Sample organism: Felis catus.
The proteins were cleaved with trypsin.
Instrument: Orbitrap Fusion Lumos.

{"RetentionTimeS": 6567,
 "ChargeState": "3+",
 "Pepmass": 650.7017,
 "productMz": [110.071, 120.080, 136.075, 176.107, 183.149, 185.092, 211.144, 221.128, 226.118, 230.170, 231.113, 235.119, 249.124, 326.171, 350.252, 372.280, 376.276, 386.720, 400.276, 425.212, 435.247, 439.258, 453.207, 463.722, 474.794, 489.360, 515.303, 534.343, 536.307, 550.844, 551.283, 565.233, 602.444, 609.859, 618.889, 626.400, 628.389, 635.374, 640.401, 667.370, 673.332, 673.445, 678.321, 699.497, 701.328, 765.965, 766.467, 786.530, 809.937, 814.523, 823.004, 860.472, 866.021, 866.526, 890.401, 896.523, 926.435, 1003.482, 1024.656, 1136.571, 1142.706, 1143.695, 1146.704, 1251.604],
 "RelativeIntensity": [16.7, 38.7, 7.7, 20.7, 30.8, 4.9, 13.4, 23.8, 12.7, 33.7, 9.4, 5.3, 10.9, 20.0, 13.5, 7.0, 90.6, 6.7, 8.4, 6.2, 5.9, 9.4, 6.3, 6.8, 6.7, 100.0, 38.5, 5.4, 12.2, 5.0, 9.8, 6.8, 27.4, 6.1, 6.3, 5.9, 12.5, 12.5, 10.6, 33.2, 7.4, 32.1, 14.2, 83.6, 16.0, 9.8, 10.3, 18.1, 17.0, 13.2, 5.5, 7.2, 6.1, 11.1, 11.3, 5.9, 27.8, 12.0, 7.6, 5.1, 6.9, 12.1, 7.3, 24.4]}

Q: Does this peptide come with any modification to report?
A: Yes, record a TMT 6/10/11-plex tag on K15.

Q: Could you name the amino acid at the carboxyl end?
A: K, that is, lysine.

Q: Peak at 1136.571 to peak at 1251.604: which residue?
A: Difference 115.033, in line with aspartate (D) (residue mass 115.027).

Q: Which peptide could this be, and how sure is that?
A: FTISDHPQPIDPLLK[+229.1629] [99%]

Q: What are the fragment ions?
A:
  376.28 y1
  489.36 y2
  602.44 y3
  699.50 y4
  350.25 y4^2
  814.52 y5
  1024.66 y7
  249.12 b2
  701.33 b6
  926.44 b8
  463.72 b8^2
  1136.57 b10
  1251.60 b11
  231.11 b2-H2O
  221.13 a2
  673.33 a6
  183.15 PI-CO internal
  211.14 PI internal
  226.12 PQ internal
  235.12 HP internal
  326.17 PID internal
  439.26 IDPL internal
  453.21 ISDH internal
  536.31 PIDPL internal
  551.28 PQPID internal
  110.07 imm. H
  120.08 imm. F
  230.17 intact tag

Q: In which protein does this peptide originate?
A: TATA-binding protein interacting (TIP20) domain-containing protein (CAND1, A0ABI7XIP5), residues 991 to 1005.

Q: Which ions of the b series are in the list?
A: b2, b6, b8, b10 and b11.